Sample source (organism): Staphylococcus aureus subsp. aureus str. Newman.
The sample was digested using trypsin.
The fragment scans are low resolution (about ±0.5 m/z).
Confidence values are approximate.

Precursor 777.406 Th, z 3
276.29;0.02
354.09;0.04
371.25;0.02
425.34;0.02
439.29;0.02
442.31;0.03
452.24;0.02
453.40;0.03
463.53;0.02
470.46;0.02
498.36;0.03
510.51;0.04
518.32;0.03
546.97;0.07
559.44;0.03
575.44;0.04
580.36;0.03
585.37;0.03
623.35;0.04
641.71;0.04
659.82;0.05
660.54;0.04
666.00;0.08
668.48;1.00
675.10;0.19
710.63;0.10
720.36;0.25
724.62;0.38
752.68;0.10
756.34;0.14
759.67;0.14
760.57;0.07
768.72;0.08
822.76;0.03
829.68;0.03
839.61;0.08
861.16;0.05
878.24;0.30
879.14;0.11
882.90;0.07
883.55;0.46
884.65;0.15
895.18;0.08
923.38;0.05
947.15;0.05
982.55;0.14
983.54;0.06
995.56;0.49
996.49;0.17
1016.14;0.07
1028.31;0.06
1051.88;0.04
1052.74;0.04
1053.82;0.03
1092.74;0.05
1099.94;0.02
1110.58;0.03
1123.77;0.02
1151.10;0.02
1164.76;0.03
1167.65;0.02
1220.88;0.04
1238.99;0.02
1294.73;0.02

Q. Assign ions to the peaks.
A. y2 at 276.29, y3 at 439.29, y5 at 623.35, y6 at 720.36, y7 at 883.55, y7 2+ at 442.31, y8 at 982.55, y9 at 1110.58, y10 at 1167.65, y12 2+ at 668.48, b7 at 839.61, b9 at 995.56, b13 2+ at 675.10, b14 2+ at 724.62, b19 2+ at 1028.31, b13-H2O 2+ at 666.00, y7 isotope at 884.65, y8 isotope at 983.54, b9 isotope at 996.49

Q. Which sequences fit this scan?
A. KSYFEALGVPAGQVYPIAYEK
Confidence: 99%
Other contenders: none close